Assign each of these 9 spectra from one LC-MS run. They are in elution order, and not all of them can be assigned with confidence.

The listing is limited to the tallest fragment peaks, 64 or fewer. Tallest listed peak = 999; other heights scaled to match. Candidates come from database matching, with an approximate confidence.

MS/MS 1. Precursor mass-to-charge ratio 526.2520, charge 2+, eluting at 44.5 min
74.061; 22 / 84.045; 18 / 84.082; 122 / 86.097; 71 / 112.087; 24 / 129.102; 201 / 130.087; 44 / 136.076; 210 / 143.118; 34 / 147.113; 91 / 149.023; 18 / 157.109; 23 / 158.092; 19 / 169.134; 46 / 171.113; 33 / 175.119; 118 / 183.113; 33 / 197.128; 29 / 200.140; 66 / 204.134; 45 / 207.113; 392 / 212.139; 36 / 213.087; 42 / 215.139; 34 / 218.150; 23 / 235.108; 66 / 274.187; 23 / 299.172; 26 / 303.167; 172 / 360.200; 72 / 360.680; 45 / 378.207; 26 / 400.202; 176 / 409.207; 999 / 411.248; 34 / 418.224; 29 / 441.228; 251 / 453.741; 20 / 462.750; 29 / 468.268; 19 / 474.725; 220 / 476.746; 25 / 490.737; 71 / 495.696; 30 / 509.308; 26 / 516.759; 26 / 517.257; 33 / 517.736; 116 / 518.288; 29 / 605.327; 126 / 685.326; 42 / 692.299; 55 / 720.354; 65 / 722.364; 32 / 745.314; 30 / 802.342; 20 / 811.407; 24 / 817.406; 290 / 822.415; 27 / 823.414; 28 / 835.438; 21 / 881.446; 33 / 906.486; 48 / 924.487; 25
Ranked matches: none found

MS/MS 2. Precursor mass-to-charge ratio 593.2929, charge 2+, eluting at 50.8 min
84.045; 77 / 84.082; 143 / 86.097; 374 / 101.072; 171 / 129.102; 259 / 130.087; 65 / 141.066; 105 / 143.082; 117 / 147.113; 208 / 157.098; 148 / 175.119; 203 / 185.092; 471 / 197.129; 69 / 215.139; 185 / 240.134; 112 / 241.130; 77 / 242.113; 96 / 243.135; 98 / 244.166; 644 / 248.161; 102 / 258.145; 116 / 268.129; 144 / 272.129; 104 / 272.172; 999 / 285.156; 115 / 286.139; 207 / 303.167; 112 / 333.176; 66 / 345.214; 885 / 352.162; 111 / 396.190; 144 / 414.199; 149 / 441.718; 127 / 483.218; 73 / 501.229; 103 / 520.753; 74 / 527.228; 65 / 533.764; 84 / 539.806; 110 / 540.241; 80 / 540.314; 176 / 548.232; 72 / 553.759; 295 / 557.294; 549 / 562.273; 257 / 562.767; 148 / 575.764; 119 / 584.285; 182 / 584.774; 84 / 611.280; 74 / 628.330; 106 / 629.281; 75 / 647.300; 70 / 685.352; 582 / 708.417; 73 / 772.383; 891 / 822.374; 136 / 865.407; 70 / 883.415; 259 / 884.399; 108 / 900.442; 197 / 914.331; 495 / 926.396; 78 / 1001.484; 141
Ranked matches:
1. (+26)-TGTQSGAPDPTK (prob. 75%)
Labelled peaks: 84.045: Q-NH3 immonium | 84.082: K-NH3 immonium | 101.072: Q immonium | 129.102: y1-H2O | 130.087: y1-NH3 | 147.113: y1 | 157.098: a2 | 185.092: b2 | 248.161: y2 | 258.145: a3 | 268.129: b3-H2O | 286.139: b3 | 345.214: y3 | 396.190: b4-H2O | 414.199: b4 | 441.718: y9-H2O++ | 483.218: b5-H2O | 501.229: b5 | 520.753: y11-H2O++ | 540.241: b6-H2O | 557.294: y5 | 584.285: prec-H2O++ | 584.774: prec-NH3++ | 611.280: b7-H2O | 628.330: y6 | 685.352: y7 | 772.383: y8 | 883.415: y9-NH3 | 900.442: y9 | 1001.484: y10

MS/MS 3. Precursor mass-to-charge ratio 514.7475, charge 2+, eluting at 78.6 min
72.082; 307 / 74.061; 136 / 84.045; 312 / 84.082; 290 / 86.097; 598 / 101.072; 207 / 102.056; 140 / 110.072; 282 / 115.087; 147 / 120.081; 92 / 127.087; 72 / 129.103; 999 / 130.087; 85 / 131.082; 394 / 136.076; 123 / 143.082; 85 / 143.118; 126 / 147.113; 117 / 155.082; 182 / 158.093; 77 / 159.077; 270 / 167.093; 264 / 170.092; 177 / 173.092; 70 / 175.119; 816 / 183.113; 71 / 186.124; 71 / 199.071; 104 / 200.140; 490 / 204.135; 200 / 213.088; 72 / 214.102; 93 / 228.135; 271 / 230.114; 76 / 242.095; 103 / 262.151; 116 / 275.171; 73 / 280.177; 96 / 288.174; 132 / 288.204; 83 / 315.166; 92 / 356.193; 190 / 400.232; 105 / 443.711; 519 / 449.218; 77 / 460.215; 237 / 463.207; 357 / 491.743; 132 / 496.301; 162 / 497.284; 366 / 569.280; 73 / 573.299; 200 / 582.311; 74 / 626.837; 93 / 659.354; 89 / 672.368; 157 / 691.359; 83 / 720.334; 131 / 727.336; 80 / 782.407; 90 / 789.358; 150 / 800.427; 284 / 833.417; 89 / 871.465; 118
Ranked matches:
1. AAPGYYM(cam)AK (prob. 35%)
Labelled peaks: 84.082: K-NH3 immonium | 115.087: a2 | 129.103: y1-H2O | 130.087: y1-NH3 | 136.076: Y immonium | 143.082: b2 | 147.113: y1 | 200.140: y2-H2O | 443.711: y7++ | 460.215: b5 | 569.280: y4 | 789.358: y6

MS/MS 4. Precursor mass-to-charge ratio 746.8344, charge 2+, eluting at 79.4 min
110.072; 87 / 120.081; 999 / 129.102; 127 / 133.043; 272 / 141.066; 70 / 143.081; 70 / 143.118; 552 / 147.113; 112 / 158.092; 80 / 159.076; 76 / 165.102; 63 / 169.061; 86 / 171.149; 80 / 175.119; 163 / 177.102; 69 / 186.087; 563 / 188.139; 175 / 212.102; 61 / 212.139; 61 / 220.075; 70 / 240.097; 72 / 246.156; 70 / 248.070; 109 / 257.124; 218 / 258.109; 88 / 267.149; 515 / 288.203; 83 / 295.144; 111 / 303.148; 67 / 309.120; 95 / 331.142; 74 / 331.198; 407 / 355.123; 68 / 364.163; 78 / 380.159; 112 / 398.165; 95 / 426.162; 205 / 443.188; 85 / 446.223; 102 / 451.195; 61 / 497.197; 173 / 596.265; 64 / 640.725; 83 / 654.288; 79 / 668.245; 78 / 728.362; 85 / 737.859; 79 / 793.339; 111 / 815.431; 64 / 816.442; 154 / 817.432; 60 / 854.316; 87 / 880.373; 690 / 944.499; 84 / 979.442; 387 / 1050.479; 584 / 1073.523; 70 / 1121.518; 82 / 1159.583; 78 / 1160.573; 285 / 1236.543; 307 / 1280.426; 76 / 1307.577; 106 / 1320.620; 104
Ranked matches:
1. ANAN(deam)AAVSSMEDPSK (prob. 98%)
Labelled peaks: 129.102: y1-H2O | 143.081: int. AA | 147.113: y1 | 158.092: a2 | 169.061: b2-NH3 | 186.087: b2 | 240.097: b3-NH3 | 257.124: b3 | 258.109: int. AN(deam)A | 331.198: y3 | 355.123: b4-NH3 | 426.162: b5-NH3 | 443.188: b5 | 446.223: y4 | 497.197: b6-NH3 | 596.265: b7-NH3 | 654.288: y13++ | 793.339: y7 | 880.373: y8 | 979.442: y9 | 1050.479: y10 | 1121.518: y11 | 1236.543: y12 | 1307.577: y13

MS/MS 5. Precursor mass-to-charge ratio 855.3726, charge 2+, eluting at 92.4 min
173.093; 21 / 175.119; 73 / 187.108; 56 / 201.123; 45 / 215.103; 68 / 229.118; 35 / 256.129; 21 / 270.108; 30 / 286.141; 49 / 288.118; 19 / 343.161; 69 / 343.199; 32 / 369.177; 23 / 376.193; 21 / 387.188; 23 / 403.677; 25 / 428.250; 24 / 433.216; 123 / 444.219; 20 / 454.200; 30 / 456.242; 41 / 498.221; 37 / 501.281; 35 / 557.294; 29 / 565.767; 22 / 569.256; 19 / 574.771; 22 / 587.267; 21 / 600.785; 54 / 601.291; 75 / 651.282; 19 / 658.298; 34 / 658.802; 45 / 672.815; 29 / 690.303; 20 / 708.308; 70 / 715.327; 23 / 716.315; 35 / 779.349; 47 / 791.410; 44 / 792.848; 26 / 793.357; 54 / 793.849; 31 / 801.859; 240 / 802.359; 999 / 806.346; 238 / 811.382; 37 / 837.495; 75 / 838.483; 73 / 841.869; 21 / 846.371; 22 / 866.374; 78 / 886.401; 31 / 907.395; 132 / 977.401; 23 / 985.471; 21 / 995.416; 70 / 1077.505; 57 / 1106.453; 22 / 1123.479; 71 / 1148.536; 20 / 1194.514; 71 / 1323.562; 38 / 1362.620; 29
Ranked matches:
1. DLGTEAQESAGW(diox)GSNR (prob. 90%)
Labelled peaks: 175.119: y1 | 201.123: a2 | 229.118: b2 | 270.108: int. GTE-H2O | 286.141: b3 | 288.118: int. GTE | 369.177: b4-H2O | 376.193: y3 | 387.188: b4 | 433.216: y4 | 498.221: y9++ | 569.256: b6-H2O | 587.267: b6 | 651.282: y5 | 690.303: y6-H2O | 708.308: y6 | 715.327: b7 | 779.349: y7 | 846.371: prec-H2O++ | 866.374: y8 | 977.401: y9-H2O | 995.416: y9 | 1106.453: y10-NH3 | 1123.479: y10 | 1194.514: y11 | 1323.562: y12

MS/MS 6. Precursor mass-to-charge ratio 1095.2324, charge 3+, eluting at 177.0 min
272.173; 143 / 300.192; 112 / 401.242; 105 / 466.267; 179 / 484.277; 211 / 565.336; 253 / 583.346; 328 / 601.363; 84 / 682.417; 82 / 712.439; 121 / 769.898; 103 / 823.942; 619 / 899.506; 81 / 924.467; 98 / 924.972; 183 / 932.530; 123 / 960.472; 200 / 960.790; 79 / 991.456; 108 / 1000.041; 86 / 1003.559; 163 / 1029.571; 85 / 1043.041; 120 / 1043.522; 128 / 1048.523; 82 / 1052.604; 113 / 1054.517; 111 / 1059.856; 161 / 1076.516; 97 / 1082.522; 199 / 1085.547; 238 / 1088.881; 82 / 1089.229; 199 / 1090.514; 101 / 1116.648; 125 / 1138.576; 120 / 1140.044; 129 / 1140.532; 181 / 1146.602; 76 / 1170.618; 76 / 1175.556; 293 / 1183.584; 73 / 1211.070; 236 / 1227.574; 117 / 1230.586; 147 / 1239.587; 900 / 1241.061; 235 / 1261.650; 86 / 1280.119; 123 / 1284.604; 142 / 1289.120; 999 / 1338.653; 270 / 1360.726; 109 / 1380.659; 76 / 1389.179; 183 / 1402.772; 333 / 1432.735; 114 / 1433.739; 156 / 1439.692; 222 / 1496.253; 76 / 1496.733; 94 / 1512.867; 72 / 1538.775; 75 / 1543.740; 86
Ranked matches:
1. ITHDRPVPLPGDGSTITQLGHVDDLAEAMAR via the M+1 peak (prob. 60%)
Labelled peaks: 991.456: y9 | 1000.041: b19++ | 1029.571: b9 | 1088.881: prec-H2O+++ | 1089.229: prec-NH3+++ | 1090.514: y10 | 1146.602: b22++ | 1175.556: y23-NH3++ | 1227.574: y11 | 1261.650: b24++ | 1284.604: y12 | 1380.659: y13-NH3

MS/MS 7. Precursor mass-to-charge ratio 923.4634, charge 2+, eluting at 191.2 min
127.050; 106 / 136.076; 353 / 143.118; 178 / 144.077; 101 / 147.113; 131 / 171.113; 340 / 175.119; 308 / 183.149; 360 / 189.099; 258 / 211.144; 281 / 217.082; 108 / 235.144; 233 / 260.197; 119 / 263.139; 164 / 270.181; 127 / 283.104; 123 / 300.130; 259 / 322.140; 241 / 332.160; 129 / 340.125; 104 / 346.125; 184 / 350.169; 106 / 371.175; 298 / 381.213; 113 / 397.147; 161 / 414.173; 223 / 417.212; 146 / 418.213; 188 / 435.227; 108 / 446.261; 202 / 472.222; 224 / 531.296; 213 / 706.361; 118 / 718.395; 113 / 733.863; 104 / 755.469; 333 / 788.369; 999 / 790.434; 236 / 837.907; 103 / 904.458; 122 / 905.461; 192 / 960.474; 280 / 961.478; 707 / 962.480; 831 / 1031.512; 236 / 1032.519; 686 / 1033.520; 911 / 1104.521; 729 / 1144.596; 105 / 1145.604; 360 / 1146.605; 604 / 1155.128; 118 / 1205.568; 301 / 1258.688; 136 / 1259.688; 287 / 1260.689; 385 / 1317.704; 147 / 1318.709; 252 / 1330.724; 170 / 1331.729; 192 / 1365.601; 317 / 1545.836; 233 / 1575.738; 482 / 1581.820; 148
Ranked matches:
1. GLVPLC(cam)TPWDETSLEK via the M+1 peak (prob. 90%)
Labelled peaks: 143.118: a2 | 147.113: y1 | 171.113: b2 | 270.181: b3 | 346.125: int. DET | 371.175: int. PLC(cam) | 472.222: int. PLC(cam)T | 706.361: y6 | 788.369: y13++ | 837.907: y14++ | 1104.521: y9 | 1205.568: y10 | 1365.601: y11 | 1575.738: y13

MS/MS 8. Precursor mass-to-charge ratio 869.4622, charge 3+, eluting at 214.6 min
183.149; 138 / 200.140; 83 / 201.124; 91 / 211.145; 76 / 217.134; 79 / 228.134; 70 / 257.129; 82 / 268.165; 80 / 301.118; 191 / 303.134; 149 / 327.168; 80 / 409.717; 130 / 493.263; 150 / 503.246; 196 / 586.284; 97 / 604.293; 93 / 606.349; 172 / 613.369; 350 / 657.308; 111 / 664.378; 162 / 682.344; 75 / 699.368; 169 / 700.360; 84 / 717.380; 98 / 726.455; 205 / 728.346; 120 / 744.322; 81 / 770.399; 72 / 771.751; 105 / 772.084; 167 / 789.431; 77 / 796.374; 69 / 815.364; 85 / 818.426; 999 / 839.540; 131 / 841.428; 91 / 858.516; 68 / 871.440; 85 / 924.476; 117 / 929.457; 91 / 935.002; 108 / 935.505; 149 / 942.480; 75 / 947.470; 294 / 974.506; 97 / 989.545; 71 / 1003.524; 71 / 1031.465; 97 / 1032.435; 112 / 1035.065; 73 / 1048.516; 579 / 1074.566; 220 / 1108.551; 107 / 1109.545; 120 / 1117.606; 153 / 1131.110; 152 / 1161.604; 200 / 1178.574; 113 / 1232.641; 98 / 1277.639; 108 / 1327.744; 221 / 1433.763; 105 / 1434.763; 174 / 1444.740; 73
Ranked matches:
1. GTSVLSLTYRDTDEDLILPVLER via the M+1 peak (prob. 90%)
Labelled peaks: 327.168: b4-H2O | 613.369: y5 | 726.455: y6 | 839.540: y7 | 974.506: y16++ | 1074.566: y18++ | 1131.110: y19++ | 1277.639: b12-NH3

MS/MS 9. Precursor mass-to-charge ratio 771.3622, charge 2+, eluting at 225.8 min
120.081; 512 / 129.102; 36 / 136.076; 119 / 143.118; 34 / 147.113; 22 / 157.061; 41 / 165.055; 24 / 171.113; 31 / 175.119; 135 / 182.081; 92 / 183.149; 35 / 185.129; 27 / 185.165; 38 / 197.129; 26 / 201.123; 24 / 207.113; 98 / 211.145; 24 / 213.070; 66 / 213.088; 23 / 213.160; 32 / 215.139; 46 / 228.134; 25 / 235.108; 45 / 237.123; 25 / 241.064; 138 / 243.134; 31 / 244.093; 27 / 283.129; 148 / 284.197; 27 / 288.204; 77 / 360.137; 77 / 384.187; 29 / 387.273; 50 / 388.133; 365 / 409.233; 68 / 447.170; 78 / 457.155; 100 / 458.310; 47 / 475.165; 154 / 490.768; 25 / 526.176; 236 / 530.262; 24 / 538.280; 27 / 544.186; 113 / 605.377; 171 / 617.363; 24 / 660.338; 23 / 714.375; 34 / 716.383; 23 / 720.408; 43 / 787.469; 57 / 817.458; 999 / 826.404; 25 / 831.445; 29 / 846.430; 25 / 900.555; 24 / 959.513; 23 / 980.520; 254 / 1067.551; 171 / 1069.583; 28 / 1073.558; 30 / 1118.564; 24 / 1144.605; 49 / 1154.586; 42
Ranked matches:
1. C(pyrocam)PFSSYPDFAVLR (prob. 75%)
Labelled peaks: 120.081: F immonium | 136.076: Y immonium | 143.118: int. AV-CO | 171.113: int. AV | 175.119: y1 | 185.165: int. VL-CO | 207.113: int. FS-CO | 213.070: a2 | 213.088: int. PD | 213.160: int. VL | 235.108: int. FS | 241.064: b2 | 284.197: int. AVL | 288.204: y2 | 360.137: a3 | 387.273: y3 | 388.133: b3 | 409.233: y7++ | 447.170: a4 | 457.155: b4-H2O | 458.310: y4 | 475.165: b4 | 490.768: y8++ | 530.262: int. PDFAV | 544.186: b5-H2O | 605.377: y5 | 720.408: y6 | 817.458: y7 | 980.520: y8 | 1067.551: y9 | 1154.586: y10

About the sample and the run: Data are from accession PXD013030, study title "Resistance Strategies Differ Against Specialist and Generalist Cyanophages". Sample conditions: organism: Synechococcus; treatment: cyanophage infection. Peptides were produced with trypsin as the protease. Instrument and fragmentation method: Q Exactive, HCD.